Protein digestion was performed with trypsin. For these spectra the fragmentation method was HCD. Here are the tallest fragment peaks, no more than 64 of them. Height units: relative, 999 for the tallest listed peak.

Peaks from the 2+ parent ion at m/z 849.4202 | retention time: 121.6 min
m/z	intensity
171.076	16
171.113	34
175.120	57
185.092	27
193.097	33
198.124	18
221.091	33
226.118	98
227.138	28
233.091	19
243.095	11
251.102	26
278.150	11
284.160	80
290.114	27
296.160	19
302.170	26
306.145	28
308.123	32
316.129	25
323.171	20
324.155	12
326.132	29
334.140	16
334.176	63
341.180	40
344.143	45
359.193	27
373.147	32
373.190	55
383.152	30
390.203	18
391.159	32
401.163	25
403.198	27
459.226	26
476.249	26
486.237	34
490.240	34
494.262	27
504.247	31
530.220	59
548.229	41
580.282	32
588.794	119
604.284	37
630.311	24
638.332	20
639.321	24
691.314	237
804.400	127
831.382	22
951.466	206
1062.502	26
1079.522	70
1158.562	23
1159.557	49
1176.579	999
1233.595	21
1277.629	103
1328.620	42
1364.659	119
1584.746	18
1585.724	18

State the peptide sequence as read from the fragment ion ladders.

Precursor m/z 849.4202 at 2+ works out to 1696.826 Da neutral mass.

From the C-terminus, the y series, with water plus one proton (19.018) as its origin:
y1 175.120: +156.102 = R
y3 490.240: +315.120 = a gap that fits E + W (order open)
y4 604.284: +114.044 = N
y5 691.314: +87.030 = S
y6 804.400: +113.086 = L/I
y7 951.466: +147.066 = F
y8 1079.522: +128.056 = Q
y9 1176.579: +97.057 = P
y10 1277.629: +101.050 = T
y11 1364.659: +87.030 = S
y13 1584.746: +220.087 = a gap that fits G + Y (order open)
Subtract the last y ion from the whole peptide (MH+): 113.09 = L/I

b ions read from the N-terminal end; the starting point is a proton (1.007):
b2 171.113: +170.106 = a gap that fits A + V, or G + L/I (order open)
b3 334.176: +163.063 = Y

Across the two ladders, b 171.113 to the complement of y 1584.746: 57.02 = G

Combined: LGYSTPQFLSN[315.120]R. These steps give only the mass of each gap. L is written for L/I.

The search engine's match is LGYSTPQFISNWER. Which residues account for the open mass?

Gap 315.120 -> WE (315.122)
Calculated mass 1696.821 Da; observed 1696.826 Da.

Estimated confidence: high
Marked peaks: 171.113 (b2+) | 175.120 (y1+) | 193.097 (int(GY-CO)) | 198.124 (int(PQ-CO)) | 221.091 (int(GY)) | 226.118 (int(PQ)) | 233.091 (int(YS-H2O)) | 251.102 (int(YS)) | 290.114 (int(GYS-H2O)) | 308.123 (int(GYS)) | 316.129 (int(WE)) | 334.176 (b3+) | 403.198 (b4-H2O+) | 476.249 (int(QFIS)) | 490.240 (y3+) | 504.247 (b5-H2O+) | 580.282 (y9-NH3++) | 588.794 (y9++) | 604.284 (y4+) | 630.311 (y10-H2O++) | 639.321 (y10++) | 691.314 (y5+) | 804.400 (y6+) | 951.466 (y7+) | 1062.502 (y8-NH3+) | 1079.522 (y8+) | 1158.562 (y9-H2O+) | 1159.557 (y9-NH3+) | 1176.579 (y9+) | 1277.629 (y10+) | 1364.659 (y11+) | 1584.746 (y13+)